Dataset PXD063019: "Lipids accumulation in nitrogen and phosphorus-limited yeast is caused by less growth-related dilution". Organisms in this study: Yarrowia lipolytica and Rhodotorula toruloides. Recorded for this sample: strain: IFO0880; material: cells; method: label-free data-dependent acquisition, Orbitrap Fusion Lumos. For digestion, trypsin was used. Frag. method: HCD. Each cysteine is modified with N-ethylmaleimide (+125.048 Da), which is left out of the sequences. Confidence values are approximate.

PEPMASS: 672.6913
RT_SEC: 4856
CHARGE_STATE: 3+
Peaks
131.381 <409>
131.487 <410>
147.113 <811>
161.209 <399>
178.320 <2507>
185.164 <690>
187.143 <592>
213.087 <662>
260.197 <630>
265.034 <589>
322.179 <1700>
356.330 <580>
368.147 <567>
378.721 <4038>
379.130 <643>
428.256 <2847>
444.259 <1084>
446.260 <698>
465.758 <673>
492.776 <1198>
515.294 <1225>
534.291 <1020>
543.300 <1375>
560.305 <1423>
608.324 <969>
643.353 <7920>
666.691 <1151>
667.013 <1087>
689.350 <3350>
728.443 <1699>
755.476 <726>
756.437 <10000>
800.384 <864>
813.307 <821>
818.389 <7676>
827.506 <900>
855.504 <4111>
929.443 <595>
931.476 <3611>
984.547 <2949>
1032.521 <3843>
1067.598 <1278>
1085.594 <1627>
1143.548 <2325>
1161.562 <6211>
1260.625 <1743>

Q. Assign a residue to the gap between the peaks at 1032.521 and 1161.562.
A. The peaks are 129.041 apart, matching glutamine (Q) with deamidation with residue mass 129.043.

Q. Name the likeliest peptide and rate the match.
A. RSTVAQLVQ[Deamidated]TLEENDALK
Assignment confidence: 0.99

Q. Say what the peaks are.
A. 147.113 (y1) | 260.197 (y2) | 322.179 (b6^2) | 378.721 (b7^2) | 428.256 (b8^2) | 444.259 (b4) | 446.260 (y4) | 492.776 (b9^2) | 515.294 (b5) | 534.291 (b10-18^2) | 543.300 (b10^2) | 560.305 (y5) | 643.353 (b6) | 666.691 (precursor-18^3) | 667.013 (precursor-17^3) | 689.350 (y6) | 728.443 (a7) | 756.437 (b7) | 800.384 (y7-18) | 818.389 (y7) | 827.506 (a8) | 855.504 (b8) | 931.476 (y8) | 984.547 (b9) | 1032.521 (y9) | 1085.594 (b10) | 1143.548 (y10-18) | 1161.562 (y10) | 1260.625 (y11)

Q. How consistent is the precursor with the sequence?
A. The theoretical value, m/z 672.6918, yields a relative error of -0.7 ppm.

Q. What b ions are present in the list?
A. b4, b5, b6, b7, b8, b9 and b10.

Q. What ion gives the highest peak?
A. For m/z 756.437, the assignment is b7: the first 7 residues (RSTVAQL), charge 1+.